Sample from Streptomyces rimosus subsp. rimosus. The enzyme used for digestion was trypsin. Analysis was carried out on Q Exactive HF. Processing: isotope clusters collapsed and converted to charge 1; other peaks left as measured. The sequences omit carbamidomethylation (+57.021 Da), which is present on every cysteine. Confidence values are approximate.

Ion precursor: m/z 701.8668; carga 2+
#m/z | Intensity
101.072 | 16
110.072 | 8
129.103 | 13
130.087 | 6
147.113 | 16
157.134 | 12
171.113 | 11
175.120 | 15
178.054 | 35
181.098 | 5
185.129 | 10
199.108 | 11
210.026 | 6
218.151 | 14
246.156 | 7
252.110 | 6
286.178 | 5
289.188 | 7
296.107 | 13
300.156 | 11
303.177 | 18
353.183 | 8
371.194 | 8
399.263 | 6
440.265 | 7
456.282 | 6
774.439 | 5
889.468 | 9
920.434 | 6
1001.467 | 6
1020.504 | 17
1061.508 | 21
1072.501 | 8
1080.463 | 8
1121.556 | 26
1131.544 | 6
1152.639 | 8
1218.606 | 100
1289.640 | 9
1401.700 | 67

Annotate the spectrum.
147.11	y1
218.15	y2
774.44	y7
889.47	y8
1020.50	y9
1121.56	y10
1218.61	y11
1289.64	y12
185.13	b2
1072.50	b10
129.10	y1-H2O
130.09	y1-NH3
157.13	a2
171.11	int PT-CO
181.10	int PT-H2O
199.11	int PT

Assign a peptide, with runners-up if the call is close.
LAPTMDDKAELAK (0.99)

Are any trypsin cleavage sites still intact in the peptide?
Missed cleavage count: 1; located after K8.